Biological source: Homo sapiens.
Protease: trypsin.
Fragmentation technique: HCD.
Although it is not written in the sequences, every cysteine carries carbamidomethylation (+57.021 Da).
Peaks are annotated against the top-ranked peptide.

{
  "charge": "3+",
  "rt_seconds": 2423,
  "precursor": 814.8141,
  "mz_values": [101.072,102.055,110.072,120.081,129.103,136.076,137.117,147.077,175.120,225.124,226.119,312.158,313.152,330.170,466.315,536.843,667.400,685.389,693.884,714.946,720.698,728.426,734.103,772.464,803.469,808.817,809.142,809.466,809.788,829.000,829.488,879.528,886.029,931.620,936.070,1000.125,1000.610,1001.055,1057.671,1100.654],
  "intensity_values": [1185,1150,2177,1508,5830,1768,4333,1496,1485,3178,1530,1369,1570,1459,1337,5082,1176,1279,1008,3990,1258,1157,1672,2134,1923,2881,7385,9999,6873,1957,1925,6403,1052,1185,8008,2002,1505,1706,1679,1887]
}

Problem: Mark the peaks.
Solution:
  175.120 y1
  536.843 y9++
  714.946 y12++
  772.464 y13++
  829.000 y14++
  879.528 y15++
  936.070 y16++
  1000.125 y17++
  1100.654 y19++
  734.103 y19+++
  330.170 b3
  685.389 b6
  225.124 b2-H2O
  312.158 b3-H2O
  102.055 a1
  808.817 precursor-H2O+++
  809.142 precursor-NH3+++

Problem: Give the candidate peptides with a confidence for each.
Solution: (ac)-SLSNKLTLDKLDVKGKRVVMR
Conf.: 0.99